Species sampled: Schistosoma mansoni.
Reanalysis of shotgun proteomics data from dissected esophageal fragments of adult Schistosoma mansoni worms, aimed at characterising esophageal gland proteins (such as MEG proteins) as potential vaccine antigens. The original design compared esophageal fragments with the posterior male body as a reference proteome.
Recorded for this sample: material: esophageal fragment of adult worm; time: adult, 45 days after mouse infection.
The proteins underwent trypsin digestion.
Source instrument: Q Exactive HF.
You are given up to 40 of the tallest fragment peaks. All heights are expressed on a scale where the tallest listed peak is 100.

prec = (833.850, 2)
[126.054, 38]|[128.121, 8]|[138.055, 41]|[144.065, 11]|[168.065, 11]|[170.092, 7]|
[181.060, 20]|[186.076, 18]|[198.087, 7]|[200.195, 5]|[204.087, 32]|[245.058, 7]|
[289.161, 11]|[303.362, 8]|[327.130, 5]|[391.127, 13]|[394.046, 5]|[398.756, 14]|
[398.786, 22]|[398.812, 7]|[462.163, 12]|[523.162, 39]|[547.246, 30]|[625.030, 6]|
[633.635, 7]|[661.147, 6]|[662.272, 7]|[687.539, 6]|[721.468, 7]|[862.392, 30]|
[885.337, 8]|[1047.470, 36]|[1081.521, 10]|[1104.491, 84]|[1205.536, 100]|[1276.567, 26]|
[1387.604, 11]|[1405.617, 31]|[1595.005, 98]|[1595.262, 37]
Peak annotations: 289.161 y2, 547.246 y4, 662.272 y5, 862.392 y7, 1047.470 y9, 1104.491 y10, 1205.536 y11, 1276.567 y12, 1405.617 y13, 391.127 b3, 462.163 b4, 1387.604 y13-H2O, 198.087 b2-CH4SO, 245.058 b2-NH3, 327.130 b3-CH4SO
Assignment: NM(+15.99)EATGGQSIDEENR
Chance of being right: 99%
Share of listed intensity explained: 46%
Backbone bonds with an ion: 9 of 14
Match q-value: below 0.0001
Precursor neutral mass: 1665.685 Da
Order not shown by the fragments: N1-M2, G7-Q8, S9-I10, N14-R15